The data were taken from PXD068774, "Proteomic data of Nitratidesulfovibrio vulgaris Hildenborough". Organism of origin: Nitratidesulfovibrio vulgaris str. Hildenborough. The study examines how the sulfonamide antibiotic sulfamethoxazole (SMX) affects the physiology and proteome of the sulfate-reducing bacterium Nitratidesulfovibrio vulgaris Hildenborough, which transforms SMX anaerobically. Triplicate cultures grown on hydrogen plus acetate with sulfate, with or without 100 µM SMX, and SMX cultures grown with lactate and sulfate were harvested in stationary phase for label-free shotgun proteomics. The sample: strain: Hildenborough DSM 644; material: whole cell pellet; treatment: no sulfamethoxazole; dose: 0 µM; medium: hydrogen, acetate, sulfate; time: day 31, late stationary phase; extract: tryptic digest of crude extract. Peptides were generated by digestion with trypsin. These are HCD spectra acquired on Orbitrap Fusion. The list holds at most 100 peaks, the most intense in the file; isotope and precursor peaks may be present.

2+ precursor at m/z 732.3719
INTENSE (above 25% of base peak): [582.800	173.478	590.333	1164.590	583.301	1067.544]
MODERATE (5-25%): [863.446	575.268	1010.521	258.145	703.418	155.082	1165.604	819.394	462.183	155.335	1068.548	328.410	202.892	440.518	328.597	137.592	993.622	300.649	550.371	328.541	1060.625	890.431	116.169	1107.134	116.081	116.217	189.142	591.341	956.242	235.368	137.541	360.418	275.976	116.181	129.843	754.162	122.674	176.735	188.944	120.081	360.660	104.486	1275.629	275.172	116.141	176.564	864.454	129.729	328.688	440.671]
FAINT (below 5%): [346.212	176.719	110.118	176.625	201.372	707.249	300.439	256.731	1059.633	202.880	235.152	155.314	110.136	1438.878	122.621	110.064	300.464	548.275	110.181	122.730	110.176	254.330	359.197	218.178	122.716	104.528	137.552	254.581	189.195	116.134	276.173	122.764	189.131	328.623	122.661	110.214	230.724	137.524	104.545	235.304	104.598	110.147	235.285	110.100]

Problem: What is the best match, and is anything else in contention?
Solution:
1. ADIPGFC[+57.0215]LPFAQK	firm, 99%

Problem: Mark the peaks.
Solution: 120.081: F immonium, 258.145: y2-NH3, 275.172: y2, 346.212: y3, 462.183: int PGFC[+57.0215], 575.268: int PGFC[+57.0215]L, 582.800: y10++, 583.301: y10++ 13C, 590.333: y5, 591.341: y5 13C, 703.418: y6, 863.446: y7, 864.454: y7 13C, 1010.521: y8, 1067.544: y9, 1068.548: y9 13C, 1164.590: y10, 1165.604: y10 13C

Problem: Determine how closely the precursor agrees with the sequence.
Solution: m/z (calc) = 732.3712; error = +0.9 ppm.

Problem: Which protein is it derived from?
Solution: HMGL-like domain protein (DVU_0398, Q72F17), residues 191 to 203.

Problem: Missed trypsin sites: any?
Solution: No missed sites.

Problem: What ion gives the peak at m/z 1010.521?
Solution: You are looking at y8 at m/z 1010.521, which corresponds to the last 8 residues (FCLPFAQK), charge 1+.